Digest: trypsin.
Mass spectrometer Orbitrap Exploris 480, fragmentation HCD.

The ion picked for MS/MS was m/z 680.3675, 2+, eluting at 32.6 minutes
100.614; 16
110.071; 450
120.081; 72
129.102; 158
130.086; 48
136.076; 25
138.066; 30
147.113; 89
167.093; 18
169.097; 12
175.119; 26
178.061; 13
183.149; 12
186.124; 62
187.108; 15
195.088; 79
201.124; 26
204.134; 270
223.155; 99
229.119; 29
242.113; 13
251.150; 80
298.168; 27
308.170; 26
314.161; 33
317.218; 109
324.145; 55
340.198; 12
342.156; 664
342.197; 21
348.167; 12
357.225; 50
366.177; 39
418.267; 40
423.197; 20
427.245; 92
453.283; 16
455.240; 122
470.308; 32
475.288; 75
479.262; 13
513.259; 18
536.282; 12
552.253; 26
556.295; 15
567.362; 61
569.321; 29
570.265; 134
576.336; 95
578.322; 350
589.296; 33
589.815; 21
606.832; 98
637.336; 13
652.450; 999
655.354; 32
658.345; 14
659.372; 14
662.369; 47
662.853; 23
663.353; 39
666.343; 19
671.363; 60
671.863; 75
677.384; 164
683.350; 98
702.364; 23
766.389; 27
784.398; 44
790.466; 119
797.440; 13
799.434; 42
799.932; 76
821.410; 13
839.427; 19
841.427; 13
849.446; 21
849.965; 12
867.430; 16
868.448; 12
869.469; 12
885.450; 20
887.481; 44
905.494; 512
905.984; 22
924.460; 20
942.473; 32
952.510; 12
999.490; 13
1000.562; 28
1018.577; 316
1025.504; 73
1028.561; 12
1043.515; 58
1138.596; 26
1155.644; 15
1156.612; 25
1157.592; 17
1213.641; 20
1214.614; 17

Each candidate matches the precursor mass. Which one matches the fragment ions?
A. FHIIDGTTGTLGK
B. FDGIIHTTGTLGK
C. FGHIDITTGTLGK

Selected: C, FGHIDITTGTLGK. Per candidate, the matched b and y ions number 16 for A, 15 for B and 21 for C.

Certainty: firm, 99%
Ions assigned: 110.071 (imm H), 120.081 (imm F), 129.102 (y(1)-H2O), 130.086 (y(1)-NH3), 147.113 (y(1)), 167.093 (int(GH-CO)), 186.124 (y(2)-H2O), 187.108 (y(2)-NH3), 195.088 (int(GH)), 201.124 (int(ID-CO)), 204.134 (y(2)), 223.155 (int(HI-CO)), 229.119 (int(ID)), 251.150 (int(HI)), 308.170 (int(GHI)), 314.161 (a(3)), 317.218 (y(3)), 324.145 (b(3)-H2O), 342.156 (b(3)), 366.177 (int(HID)), 418.267 (y(4)), 423.197 (int(GHID)), 427.245 (a(4)), 455.240 (b(4)), 475.288 (y(5)), 479.262 (int(HIDI)), 513.259 (b(10)-H2O^2+), 552.253 (b(5)-H2O), 569.321 (y(11)-H2O^2+), 570.265 (b(5)), 576.336 (y(6)), 578.322 (y(11)^2+), 606.832 (y(12)^2+), 655.354 (a(6)), 659.372 (y(7)-H2O), 671.363 (p-H2O^2+), 671.863 (p-H2O^2+ 13C), 677.384 (y(7)), 683.350 (b(6)), 766.389 (b(7)-H2O), 784.398 (b(7)), 790.466 (y(8)), 867.430 (b(8)-H2O), 885.450 (b(8)), 887.481 (y(9)-H2O), 905.494 (y(9)), 924.460 (b(9)-H2O), 942.473 (b(9)), 1000.562 (y(10)-H2O), 1018.577 (y(10)), 1025.504 (b(10)-H2O), 1043.515 (b(10)), 1138.596 (b(11)-H2O), 1155.644 (y(11))